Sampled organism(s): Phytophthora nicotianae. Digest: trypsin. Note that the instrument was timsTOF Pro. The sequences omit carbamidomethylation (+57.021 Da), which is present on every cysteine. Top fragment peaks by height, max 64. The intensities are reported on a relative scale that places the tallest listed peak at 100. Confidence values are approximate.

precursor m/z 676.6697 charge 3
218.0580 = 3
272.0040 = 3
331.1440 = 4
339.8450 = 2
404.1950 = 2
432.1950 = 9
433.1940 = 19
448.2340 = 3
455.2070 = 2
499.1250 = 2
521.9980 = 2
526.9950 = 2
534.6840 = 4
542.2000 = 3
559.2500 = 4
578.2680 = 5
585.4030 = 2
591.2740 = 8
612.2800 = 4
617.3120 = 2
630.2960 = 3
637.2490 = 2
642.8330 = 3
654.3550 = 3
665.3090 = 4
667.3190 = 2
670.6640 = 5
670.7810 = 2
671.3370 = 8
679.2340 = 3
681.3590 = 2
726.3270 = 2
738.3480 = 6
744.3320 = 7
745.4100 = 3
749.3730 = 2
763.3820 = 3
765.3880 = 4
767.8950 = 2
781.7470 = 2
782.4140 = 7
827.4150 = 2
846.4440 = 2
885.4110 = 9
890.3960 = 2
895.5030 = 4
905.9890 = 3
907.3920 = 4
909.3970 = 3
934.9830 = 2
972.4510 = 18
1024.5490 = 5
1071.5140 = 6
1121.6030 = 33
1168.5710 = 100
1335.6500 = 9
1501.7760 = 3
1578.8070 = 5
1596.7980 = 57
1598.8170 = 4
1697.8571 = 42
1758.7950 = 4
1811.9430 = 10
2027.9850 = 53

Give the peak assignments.
654.3550 y5, 782.4140 y6, 895.5030 y7, 1024.5490 y8, 1121.6030 y9, 642.8330 y10++, 1596.7980 y13, 1697.8571 y14, 218.0580 b2, 331.1440 b3, 432.1950 b4, 630.2960 b6, 744.3320 b7, 907.3920 b8, 765.3880 y6-NH3, 1578.8070 y13-H2O, 612.2800 b6-H2O, 726.3270 b7-H2O, 404.1950 a4, 670.6640 parent-H2O+++, 2027.9850 parent

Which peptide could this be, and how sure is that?
CGLTPTNYPELQQLHEK
Reliability: 99%
Could also be: none in contention

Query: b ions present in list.
b2, b3, b4, b6, b7 and b8.